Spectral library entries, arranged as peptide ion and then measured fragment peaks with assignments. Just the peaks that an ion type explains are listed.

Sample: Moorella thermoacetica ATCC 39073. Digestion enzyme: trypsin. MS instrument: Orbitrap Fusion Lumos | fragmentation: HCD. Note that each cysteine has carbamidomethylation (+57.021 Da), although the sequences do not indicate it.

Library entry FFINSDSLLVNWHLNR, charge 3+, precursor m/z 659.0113
110.072 [0.065] [H immonium]
120.081 [1.000] [F immonium]
175.119 [0.185] [y1+]
201.123 [0.095] [internal SL]
202.083 [0.092] [internal NS]
228.135 [0.078] [internal IN]
267.149 [0.866] [a2+]
289.162 [0.098] [y2+]
295.144 [0.427] [b2+]
402.248 [0.138] [y3+]
539.306 [0.255] [y4+]
725.383 [0.192] [y5+]
727.384 [0.106] [y12++]
784.399 [0.066] [y13++]
839.428 [0.526] [y6+]
938.497 [0.463] [y7+]
1051.583 [0.363] [y8+]
1251.707 [0.100] [y10+]
How sure: 99%

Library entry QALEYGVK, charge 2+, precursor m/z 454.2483
129.102 [0.470] [y1-H2O+]
130.087 [0.431] [y1-NH3+]
136.075 [0.123] [Y immonium]
147.113 [0.739] [y1+]
182.093 [0.278] [b2-H2O+]
183.076 [0.137] [b2-NH3+]
215.139 [0.123] [internal LE-CO]
243.134 [0.263] [internal LE]
246.180 [0.161] [y2+]
295.179 [0.130] [b3-H2O+]
296.159 [0.154] [b3-NH3+]
303.203 [0.420] [y3+]
424.219 [0.223] [b4-H2O+]
445.243 [1.000] [parent-H2O++]
466.266 [0.876] [y4+]
577.299 [0.384] [y5-H2O+]
595.309 [0.681] [y5+]
644.304 [0.716] [b6-H2O+]
708.393 [0.591] [y6+]
743.372 [0.157] [b7-H2O+]
779.423 [0.157] [y7+]
How sure: 99%

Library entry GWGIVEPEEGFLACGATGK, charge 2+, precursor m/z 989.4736
120.081 [0.343] [F immonium]
129.102 [0.165] [y1-H2O+]
244.108 [0.313] [b2+]
301.130 [0.490] [b3+]
324.192 [0.182] [internal IVE-H2O]
342.205 [0.446] [internal IVE]
593.272 [0.312] [y6+]
664.312 [0.328] [y7+]
673.324 [0.199] [internal PEEGFL]
777.397 [0.153] [y8+]
981.487 [0.195] [y10+]
1336.619 [1.000] [y13+]
1465.667 [0.257] [y14+]
1564.728 [0.190] [y15+]
How sure: 99%